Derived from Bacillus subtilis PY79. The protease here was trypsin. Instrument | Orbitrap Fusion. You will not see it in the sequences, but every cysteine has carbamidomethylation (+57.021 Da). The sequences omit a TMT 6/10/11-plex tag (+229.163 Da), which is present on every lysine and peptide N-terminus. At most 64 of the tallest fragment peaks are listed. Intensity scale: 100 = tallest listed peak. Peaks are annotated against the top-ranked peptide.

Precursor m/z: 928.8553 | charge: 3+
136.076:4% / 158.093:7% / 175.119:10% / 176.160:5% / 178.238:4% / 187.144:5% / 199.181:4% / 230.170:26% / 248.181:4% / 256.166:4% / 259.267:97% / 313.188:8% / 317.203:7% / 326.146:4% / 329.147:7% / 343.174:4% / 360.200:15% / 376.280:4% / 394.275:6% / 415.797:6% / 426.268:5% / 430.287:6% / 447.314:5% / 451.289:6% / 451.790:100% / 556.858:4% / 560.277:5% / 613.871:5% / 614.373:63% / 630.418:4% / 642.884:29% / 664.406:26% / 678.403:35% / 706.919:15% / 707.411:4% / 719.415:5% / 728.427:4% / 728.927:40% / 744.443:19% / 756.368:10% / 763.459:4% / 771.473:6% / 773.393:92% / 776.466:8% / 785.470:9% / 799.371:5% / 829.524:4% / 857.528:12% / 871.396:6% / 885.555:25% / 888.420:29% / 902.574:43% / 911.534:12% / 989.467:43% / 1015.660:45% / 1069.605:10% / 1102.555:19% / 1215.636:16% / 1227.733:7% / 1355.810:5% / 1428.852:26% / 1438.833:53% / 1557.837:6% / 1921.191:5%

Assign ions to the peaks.
158.09 y1-NH3
175.12 y1
230.17 whole tag
317.20 b1
329.15 int N[Deamidated]NV
343.17 y3-NH3
360.20 y3
394.28 b3 2+
430.29 b2
451.79 b4 2+
556.86 b6 2+
560.28 y5
614.37 b7 2+
642.88 b8 2+
678.40 b9 2+
728.93 b10 2+
756.37 y7-NH3
773.39 y7
776.47 b11-H2O 2+
785.47 b11 2+
871.40 y8-NH3
885.56 b4-NH3
888.42 y8
902.57 b4
989.47 y9
1015.66 b5
1102.56 y10
1215.64 y11
1227.73 b7
1355.81 b9
1438.83 b10-H2O
1557.84 y15

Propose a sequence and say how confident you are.
* SLKDLPDGATIILTN[Deamidated]NVAEQGR - 99%

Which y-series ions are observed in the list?
y1, y3, y5, y7, y8, y9, y10, y11 and y15.

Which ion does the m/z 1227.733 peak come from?
m/z 1227.733 = b7; the first 7 residues (SLKDLPD), charge 1+.

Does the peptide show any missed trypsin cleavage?
missed=1; after K3.

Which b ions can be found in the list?
b1, b2, b3, b4, b5, b6, b7, b8, b9, b10 and b11.